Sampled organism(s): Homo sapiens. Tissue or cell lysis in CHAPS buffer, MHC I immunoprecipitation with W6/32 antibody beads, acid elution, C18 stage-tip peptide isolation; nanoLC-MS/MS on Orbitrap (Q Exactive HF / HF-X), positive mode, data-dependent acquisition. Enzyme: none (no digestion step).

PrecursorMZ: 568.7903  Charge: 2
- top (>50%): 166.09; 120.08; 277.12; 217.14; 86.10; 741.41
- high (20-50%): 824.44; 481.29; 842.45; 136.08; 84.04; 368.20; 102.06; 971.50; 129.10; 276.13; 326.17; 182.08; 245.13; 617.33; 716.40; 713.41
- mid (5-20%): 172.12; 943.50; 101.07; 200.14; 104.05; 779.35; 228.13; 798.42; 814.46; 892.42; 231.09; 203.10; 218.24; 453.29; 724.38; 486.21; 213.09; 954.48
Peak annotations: Imm-E-H2O = 84.04 | Imm-L/I = 86.10 | Imm-E = 102.06 | Imm-F = 120.08 | Imm-Y = 136.08 | y1 = 166.09 | y2-H2O = 277.12 | b3 = 368.20 | a4 = 453.29 | b4 = 481.29 | a6 = 713.41 | b6-NH3 = 724.38 | b6 = 741.41 | a7 = 814.46 | b7-H2O = 824.44 | b7 = 842.45 | a8 = 943.50 | b8 = 971.50
First choice: NPRIPYTEF (firm)
Elemental formula: C53H77N13O15
Theoretical neutral mass: 1135.5662 Da
Error: -0.1 ppm
Share of listed intensity explained: 62%
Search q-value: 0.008
Neutral mass: 1135.566 Da